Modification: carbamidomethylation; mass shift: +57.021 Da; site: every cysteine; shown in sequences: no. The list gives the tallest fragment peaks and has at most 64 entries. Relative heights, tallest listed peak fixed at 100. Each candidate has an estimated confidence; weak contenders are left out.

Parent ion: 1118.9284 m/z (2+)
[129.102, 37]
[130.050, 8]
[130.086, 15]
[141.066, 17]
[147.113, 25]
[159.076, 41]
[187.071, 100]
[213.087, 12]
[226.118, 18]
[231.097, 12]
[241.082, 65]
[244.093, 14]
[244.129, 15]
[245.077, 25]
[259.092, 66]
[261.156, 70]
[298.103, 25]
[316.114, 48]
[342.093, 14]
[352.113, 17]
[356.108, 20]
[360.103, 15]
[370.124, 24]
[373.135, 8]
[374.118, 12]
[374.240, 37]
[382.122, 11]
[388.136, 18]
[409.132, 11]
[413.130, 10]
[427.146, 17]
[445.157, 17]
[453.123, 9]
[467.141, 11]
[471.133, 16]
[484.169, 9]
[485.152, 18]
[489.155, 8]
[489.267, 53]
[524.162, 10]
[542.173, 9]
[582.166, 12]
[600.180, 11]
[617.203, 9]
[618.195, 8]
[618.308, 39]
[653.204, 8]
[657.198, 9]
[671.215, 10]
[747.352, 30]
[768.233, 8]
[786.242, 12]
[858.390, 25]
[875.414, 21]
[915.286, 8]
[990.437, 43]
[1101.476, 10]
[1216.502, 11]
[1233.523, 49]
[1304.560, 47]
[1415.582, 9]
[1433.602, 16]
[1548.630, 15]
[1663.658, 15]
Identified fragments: y1 +K = 147.11; y2 +N = 261.16; y3 +L = 374.24; y4 +D = 489.27; y5 +E = 618.31; y6 +E = 747.35; y7 +Q = 875.41; y8 +D = 990.44; y10 +NE = 1233.52; y11 +A = 1304.56; y12 +E = 1433.60; y13 +D = 1548.63; y14 +D = 1663.66; b2 +GE = 187.07; b3 +E = 316.11; b4 +E = 445.16; y1-H2O = 129.10; y1-NH3 = 130.09; y2-NH3 = 244.13; y7-NH3 = 858.39; y9-H2O = 1101.48; y10-NH3 = 1216.50; y12-H2O = 1415.58; b3-H2O = 298.10; b4-H2O = 427.15; b6-H2O = 671.22; b7-H2O = 786.24; b8-H2O = 915.29; a2 = 159.08; int. EE-CO = 231.10; int. EE-H2O = 241.08; int. NE = 244.09; int. ED = 245.08; int. EE = 259.09; int. EDD-H2O = 342.09; int. EED-H2O = 356.11; int. EDD = 360.10; int. EEE-H2O = 370.12; int. EDQ = 373.14; int. EED = 374.12; int. EEE = 388.14
Peptide call: GEEEEDDEANEDQEEDLNK [99%]
Formula: C86H129N23O47
Measured neutral mass: 2235.842 Da
Residues the ladder does not order: G1-E2, N10-E11

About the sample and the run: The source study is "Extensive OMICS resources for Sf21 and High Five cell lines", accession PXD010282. Species listed for the study: Spodoptera frugiperda and Trichoplusia ni. Sample details: strain: Sf21; material: cells; extract: tryptic peptides, high pH reversed-phase prefractionated; method: MaxQuant Andromeda peak list, HCD FTMS. Proteolysis was carried out with trypsin. Processing: isotope clusters collapsed and converted to charge 1; other peaks left as measured.